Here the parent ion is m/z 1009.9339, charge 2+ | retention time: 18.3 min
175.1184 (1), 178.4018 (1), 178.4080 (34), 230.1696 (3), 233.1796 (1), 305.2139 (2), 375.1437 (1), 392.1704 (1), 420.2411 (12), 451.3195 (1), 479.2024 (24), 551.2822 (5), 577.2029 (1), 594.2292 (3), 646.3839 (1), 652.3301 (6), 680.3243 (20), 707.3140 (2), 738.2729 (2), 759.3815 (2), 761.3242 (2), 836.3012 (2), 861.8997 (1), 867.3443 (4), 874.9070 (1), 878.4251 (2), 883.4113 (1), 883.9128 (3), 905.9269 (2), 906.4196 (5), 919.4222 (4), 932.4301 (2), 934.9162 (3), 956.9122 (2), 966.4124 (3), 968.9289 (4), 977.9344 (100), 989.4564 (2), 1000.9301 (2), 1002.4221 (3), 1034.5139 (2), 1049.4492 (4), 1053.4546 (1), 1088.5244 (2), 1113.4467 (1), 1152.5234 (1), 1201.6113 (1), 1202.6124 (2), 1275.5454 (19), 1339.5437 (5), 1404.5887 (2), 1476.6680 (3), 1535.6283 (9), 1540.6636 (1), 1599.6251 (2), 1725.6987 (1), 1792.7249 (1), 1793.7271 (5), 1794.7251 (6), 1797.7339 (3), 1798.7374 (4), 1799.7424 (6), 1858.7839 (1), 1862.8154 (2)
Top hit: [TMTpro]-DMEPEM[Oxidation]VC[Carbamidomethyl]IDSC[Carbamidomethyl]GR, probability 99%
Chemical formula: C73[13C]7H132N20[15N]2O30S4; Error: -0.3 ppm; From protein: Exosome complex component RRP40 (EXOSC3, Q9NQT5); Taxon: Homo sapiens
Identified fragments: 977.93: prec-64^2+ | 479.20: y4 | 680.32: b3 | 1275.55: y11-64 | 420.24: b1 | 1535.63: y13-64 | 652.33: a3 | 1339.54: y11 | 906.42: b5 | 551.28: b2 | 867.34: y7 | 1049.45: y9-64 | 1476.67: b10-64 | 966.41: y8 | 594.23: y5 | 1000.93: prec-18^2+ | 989.46: b6-64 | 1404.59: y12-64 | 1599.63: y13 | 305.21: whole tag | 1088.52: b7-64 | 878.43: a5 | 707.31: y6 | 1053.45: b6 | 392.17: y3 | 375.14: y3-17 | 577.20: y5-17 | 175.12: y1 | 1113.45: y9 | 1152.52: b7 | 1540.66: b10

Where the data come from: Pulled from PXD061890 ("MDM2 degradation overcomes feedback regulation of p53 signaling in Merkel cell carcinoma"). Species of origin: Homo sapiens. Enzyme used for proteolysis: trypsin. Spectra were recorded on Orbitrap Fusion Lumos using HCD fragmentation.